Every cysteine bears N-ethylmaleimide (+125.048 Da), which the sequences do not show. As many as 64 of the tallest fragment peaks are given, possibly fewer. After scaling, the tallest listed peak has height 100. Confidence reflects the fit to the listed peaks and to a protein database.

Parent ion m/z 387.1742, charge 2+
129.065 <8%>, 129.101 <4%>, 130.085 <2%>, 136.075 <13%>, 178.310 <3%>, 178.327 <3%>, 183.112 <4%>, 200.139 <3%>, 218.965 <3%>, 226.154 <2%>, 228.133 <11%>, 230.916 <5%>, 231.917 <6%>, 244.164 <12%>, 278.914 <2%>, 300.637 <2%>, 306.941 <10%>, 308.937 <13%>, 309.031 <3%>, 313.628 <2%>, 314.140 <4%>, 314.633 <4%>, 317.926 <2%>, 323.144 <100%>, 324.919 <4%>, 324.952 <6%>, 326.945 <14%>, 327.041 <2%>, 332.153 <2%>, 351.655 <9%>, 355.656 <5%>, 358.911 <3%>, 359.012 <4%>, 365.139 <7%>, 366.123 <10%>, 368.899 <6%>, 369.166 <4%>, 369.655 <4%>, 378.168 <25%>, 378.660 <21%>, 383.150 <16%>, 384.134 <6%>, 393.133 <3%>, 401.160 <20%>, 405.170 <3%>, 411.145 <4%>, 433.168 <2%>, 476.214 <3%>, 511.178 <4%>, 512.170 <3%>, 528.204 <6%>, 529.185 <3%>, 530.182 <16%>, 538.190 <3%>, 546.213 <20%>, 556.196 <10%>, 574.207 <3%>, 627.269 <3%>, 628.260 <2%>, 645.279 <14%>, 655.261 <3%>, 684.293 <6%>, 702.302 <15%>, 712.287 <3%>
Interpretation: AGVYDPK + an aluminium ion in place of three protons (+23.958 Da) (site open) - 90%
Peak identities:
129.065 <8%> b(2), 129.101 <4%> y(1)-H2O, 130.085 <2%> y(1)-NH3, 136.075 <13%> imm(Y), 178.310 <3%> ?, 178.327 <3%> ?, 183.112 <4%> ?, 200.139 <3%> a(3), 218.965 <3%> ?, 226.154 <2%> y(2)-H2O, 228.133 <11%> b(3), 230.916 <5%> ?, 231.917 <6%> ?, 244.164 <12%> y(2), 278.914 <2%> ?, 300.637 <2%> ?, 306.941 <10%> ?, 308.937 <13%> ?, 309.031 <3%> ?, 313.628 <2%> ?, 314.140 <4%> y(5)-H2O++, 314.633 <4%> y(5)-NH3++, 317.926 <2%> ?, 323.144 <100%> y(5)++, 324.919 <4%> ?, 324.952 <6%> ?, 326.945 <14%> ?, 327.041 <2%> ?, 332.153 <2%> ?, 351.655 <9%> y(6)++, 355.656 <5%> ?, 358.911 <3%> ?, 359.012 <4%> ?, 365.139 <7%> y(3)-H2O, 366.123 <10%> y(3)-NH3, 368.899 <6%> ?, 369.166 <4%> ?, 369.655 <4%> ?, 378.168 <25%> parent-H2O++, 378.660 <21%> parent-NH3++, 383.150 <16%> y(3), 384.134 <6%> ?, 393.133 <3%> ?, 401.160 <20%> ?, 405.170 <3%> ?, 411.145 <4%> ?, 433.168 <2%> ?, 476.214 <3%> ?, 511.178 <4%> ?, 512.170 <3%> b(5)-H2O, 528.204 <6%> y(4)-H2O, 529.185 <3%> y(4)-NH3, 530.182 <16%> b(5), 538.190 <3%> ?, 546.213 <20%> y(4), 556.196 <10%> ?, 574.207 <3%> ?, 627.269 <3%> y(5)-H2O, 628.260 <2%> y(5)-NH3, 645.279 <14%> y(5), 655.261 <3%> ?, 684.293 <6%> y(6)-H2O, 702.302 <15%> y(6), 712.287 <3%> ?

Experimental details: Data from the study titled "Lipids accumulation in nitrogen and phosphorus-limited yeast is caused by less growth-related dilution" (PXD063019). The study's record names Yarrowia lipolytica and Rhodotorula toruloides. Sample details: strain: IFO0880; material: cells; method: label-free data-dependent acquisition, Orbitrap Fusion Lumos. The protease here was trypsin. Fragmentation was done with HCD.